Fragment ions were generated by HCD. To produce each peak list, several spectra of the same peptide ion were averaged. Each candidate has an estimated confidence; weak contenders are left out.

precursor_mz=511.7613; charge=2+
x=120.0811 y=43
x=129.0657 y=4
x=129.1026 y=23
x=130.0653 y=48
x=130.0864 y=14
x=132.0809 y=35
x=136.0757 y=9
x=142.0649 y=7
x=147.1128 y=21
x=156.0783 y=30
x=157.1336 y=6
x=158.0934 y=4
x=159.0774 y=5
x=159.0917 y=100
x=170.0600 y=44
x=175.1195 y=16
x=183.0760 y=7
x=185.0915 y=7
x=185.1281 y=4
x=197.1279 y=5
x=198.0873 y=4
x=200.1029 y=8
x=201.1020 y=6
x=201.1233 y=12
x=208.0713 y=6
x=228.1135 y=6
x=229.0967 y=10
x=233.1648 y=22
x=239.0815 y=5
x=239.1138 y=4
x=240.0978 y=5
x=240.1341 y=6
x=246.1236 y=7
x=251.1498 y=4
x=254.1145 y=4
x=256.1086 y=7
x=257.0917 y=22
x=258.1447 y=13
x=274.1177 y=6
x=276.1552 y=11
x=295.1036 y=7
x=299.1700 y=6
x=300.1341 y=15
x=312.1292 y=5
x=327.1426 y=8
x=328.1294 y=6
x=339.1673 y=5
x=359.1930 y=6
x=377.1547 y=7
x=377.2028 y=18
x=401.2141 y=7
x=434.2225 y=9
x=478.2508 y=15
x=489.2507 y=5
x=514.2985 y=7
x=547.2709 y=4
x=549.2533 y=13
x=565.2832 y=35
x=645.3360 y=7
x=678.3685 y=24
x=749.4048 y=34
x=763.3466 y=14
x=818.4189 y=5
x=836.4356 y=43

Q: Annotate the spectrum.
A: 147.1128 is y1 +K, 276.1552 is y2 +E, 377.2028 is y3 +T, 478.2508 is y4 +T, 565.2832 is y5 +S, 678.3685 is y6 +L, 749.4048 is y7 +A, 836.4356 is y8 +S, 274.1177 is b2 +WS, 129.1026 is y1-H2O, 130.0864 is y1-NH3, 258.1447 is y2-H2O, 359.1930 is y3-H2O, 547.2709 is y5-H2O, 818.4189 is y8-H2O, 256.1086 is b2-H2O, 327.1426 is b3-H2O, 246.1236 is a2, 157.1336 is int(AL-CO), 159.0774 is int(SA), 185.1281 is int(AL), 201.1233 is int(LS), 159.0917 is immonium W

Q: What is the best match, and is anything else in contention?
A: WSALSTTEK [99%]

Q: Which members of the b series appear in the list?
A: b2.

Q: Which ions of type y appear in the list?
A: y1, y2, y3, y4, y5, y6, y7 and y8.

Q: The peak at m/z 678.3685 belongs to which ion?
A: That's y6 at m/z 678.3685, in other words the last 6 residues (LSTTEK), charge 1+.